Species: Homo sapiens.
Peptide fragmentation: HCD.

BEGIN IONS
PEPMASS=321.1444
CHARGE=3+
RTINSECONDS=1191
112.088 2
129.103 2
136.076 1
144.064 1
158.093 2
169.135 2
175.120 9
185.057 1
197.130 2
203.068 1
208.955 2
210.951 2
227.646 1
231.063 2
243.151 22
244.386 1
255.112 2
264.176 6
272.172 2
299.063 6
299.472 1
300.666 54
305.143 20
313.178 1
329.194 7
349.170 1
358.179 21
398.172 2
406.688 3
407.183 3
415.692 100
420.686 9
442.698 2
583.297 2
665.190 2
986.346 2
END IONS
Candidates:
  MDDDRGPR, firm, 99%
Mass error: +3.2 ppm
Share of listed intensity explained: 77%
Source protein: Eukaryotic translation initiation factor 3 subunit A (EIF3A, Q14152)
Order not shown by the fragments: none
Assignments:
imm(R-NH3) 112.088
y1-NH3 158.093
y1 175.120
int. DD-CO 203.068
int. DD 231.063
y4^2 243.151
y2 272.172
y5^2 300.666
y3 329.194
y6-H2O^2 349.170
y6^2 358.179
y7-H2O^2 406.688
y7-NH3^2 407.183
y7^2 415.692
y5-NH3 583.297